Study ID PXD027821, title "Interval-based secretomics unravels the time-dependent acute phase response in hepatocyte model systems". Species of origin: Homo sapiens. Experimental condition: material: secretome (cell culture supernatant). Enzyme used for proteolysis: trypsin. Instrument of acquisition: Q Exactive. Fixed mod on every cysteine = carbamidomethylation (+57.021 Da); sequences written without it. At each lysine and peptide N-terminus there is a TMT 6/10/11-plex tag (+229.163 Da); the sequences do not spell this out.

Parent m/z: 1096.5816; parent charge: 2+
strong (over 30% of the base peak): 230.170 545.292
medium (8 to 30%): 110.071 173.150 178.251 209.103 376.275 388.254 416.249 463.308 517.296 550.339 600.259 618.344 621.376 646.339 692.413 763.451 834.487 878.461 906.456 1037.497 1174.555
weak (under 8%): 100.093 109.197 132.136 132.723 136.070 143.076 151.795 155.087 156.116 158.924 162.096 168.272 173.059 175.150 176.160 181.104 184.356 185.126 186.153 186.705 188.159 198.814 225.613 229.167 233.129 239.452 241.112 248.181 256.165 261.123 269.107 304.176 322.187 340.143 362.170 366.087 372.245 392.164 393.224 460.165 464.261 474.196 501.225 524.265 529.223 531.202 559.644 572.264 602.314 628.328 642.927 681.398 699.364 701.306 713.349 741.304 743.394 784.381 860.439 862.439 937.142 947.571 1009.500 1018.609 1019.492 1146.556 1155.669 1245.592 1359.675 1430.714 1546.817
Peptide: WETPYMHALAAAASSK
Match confidence: 0.99
Molecular formula: C94[13C]8H156N22[15N]2O27S
Calculated monoisotopic mass: 2191.1502 Da
Precursor mass error: -0.7 ppm
Intensity explained: 79%
Cleavages seen: 15 of 15
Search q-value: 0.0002
Source protein: Guanidinoacetate N-methyltransferase (GAMT, Q14353)
Species: Homo sapiens
Precursor neutral mass: 2191.149 Da
Stretches of unproven order: none
Assignments: imm. H 110.071, internal AL 185.126, internal HA 209.103, intact tag 230.170, internal PY-CO 233.129, internal MH-CO 241.112, internal ALA 256.165, internal PY 261.123, internal MH 269.107, internal HAL 322.187, internal MHA 340.143, internal TPY 362.170, y1 376.275, a1 388.254, internal PYM 392.164, internal HALA 393.224, b1 416.249, y2 463.308, a2 517.296, internal PYMH 529.223, b2 545.292, y3 550.339, internal PYMHA 600.259, a3 618.344, y4 621.376, b3-H2O 628.328, b3 646.339, y5 692.413, internal PYMHAL 713.349, b4 743.394, y6 763.451, y7 834.487, a5 878.461, b5 906.456, y8 947.571, a6 1009.500, y9 1018.609, b6-H2O 1019.492, b6 1037.497, a7 1146.556, y10 1155.669, b7 1174.555, b8 1245.592, y13 1546.817